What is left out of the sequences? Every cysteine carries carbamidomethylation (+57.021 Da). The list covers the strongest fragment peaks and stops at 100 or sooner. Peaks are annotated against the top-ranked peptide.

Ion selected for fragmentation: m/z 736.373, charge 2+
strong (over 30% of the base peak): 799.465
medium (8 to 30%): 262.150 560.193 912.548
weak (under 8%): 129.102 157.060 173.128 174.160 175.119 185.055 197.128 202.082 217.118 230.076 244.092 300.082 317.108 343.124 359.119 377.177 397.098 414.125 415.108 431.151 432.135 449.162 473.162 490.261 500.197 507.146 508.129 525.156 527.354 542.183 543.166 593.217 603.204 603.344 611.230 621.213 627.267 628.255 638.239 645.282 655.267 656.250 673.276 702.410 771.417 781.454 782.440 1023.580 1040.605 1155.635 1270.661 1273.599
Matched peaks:
y1 175.12
y2 262.15
y3 377.18
y4 490.26
y5 603.34
y6 702.41
y7 799.47
y8 912.55
y9 1040.61
y10 1155.64
y11 1270.66
b2 202.08
b3 317.11
b4 432.14
b5 560.19
b6 673.28
y7-H2O 781.45
y7-NH3 782.44
y9-NH3 1023.58
b2-NH3 185.06
b3-NH3 300.08
b4-H2O 414.13
b4-NH3 415.11
b5-H2O 542.18
b5-NH3 543.17
b6-H2O 655.27
b6-NH3 656.25
a6 645.28
internal PV 197.13
internal ND 230.08
internal DQ 244.09
internal DDQ 359.12
internal NDDQ 473.16
Best hit: SNDDQIPVLLDSR
Probability: 99%
Modified residues: none
Theoretical neutral mass: 1470.7314 Da
Matched intensity: 85%
Backbone bonds with an ion: 11 of 12
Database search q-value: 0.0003
Protein match: Aspartic endopeptidase (YPS7, Q5AH56)
Protein's organism: Candida albicans
Order taken from the database: S1-N2

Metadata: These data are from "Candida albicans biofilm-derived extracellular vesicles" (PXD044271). The specimen is from Candida albicans. Sample details: strain: SC5314; material: biofilm-derived extracellular vesicles; medium: RPMI 1640 with HEPES; time: 48 h biofilm growth. Protease for the digest: trypsin. Instrument | Q Exactive HF.